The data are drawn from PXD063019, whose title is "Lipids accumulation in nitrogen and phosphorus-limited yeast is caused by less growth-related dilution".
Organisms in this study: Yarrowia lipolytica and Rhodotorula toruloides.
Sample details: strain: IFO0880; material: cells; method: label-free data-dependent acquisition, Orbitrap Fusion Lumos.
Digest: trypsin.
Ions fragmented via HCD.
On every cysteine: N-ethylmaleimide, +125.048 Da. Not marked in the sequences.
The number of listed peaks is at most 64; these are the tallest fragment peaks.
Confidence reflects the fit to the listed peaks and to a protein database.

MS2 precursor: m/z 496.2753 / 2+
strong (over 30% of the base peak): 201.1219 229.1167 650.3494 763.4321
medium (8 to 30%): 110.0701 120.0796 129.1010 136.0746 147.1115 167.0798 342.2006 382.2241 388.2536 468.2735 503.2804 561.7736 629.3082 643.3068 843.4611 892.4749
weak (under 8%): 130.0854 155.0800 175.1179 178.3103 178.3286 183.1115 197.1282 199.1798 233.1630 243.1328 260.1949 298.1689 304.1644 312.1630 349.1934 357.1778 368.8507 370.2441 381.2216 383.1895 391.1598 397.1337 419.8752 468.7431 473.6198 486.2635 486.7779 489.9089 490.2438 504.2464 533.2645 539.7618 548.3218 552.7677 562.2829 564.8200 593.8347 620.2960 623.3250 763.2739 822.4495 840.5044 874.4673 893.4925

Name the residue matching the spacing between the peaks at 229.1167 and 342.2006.
Taking the difference yields 113.0839, in agreement with leucine or isoleucine (L/I), residue mass 113.0841.

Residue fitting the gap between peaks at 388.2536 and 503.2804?
Gap of 115.0268 observed, consistent with residue mass 115.0269 for aspartate (D).

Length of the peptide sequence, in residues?
Its length is 8 residues.

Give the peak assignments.
147.11 (y1 +K); 260.19 (y2 +L); 388.25 (y3 +Q); 503.28 (y4 +D); 650.35 (y5 +F); 763.43 (y6 +L); 382.22 (y6^2); 892.47 (y7 +E); 229.12 (b2 +VE); 342.20 (b3 +L); 129.10 (y1-H2O); 130.09 (y1-NH3); 370.24 (y3-H2O); 874.47 (y7-H2O); 201.12 (a2); 243.13 (internal EL); 357.18 (internal DQL); 391.16 (internal FDQ); 504.25 (internal LFDQ); 120.08 (Imm-F)

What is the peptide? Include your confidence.
VELFDQLK 0.99

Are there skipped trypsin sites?
No.